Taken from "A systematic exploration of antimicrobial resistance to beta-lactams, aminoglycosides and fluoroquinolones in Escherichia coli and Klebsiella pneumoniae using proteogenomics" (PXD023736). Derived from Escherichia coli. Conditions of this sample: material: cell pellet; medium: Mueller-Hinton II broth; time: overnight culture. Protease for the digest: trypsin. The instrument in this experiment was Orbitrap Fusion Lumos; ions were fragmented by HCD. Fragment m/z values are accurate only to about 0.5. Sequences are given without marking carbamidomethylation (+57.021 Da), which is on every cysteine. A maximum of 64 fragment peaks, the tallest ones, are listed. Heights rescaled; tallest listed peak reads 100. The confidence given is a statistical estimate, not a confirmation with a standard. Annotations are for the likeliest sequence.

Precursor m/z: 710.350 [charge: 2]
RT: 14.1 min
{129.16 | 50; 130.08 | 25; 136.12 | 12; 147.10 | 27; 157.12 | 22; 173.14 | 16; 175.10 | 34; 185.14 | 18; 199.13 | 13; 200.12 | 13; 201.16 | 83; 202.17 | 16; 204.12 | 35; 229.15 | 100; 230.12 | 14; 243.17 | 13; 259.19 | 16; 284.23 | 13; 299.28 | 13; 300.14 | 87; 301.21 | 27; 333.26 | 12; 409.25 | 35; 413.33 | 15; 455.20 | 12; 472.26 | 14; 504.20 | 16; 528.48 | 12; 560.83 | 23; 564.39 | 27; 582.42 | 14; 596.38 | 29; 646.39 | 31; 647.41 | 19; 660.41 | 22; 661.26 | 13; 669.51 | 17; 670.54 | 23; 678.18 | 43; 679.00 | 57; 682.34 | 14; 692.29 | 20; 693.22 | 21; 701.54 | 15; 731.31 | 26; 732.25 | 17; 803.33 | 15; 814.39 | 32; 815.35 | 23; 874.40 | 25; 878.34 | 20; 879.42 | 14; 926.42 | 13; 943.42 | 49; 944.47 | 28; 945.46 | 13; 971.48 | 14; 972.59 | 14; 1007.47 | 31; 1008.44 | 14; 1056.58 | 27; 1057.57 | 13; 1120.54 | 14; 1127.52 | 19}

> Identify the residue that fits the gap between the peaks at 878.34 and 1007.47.
The gap amounts to 129.13; the matching residue is glutamate (E) at residue mass 129.04.

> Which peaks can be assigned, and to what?
  147.10 y1
  204.12 y2
  333.26 y3
  660.41 y6
  731.31 y7
  878.34 y8
  1007.47 y9
  504.20 y9^2
  1120.54 y10
  560.83 y10^2
  596.38 y11^2
  229.15 b2
  300.14 b3
  413.33 b4
  874.40 b8
  129.16 y1-H2O
  201.16 a2
  701.54 parent-H2O^2
  879.42 y8 13C
  1008.44 y9 13C

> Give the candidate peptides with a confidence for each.
1. DLALEM(ox)ANRGEGK [very high, 99%]

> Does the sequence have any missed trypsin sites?
1, located after R9.

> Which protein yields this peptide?
Cysteine synthase B (cysM, P16703), residues 124 to 136.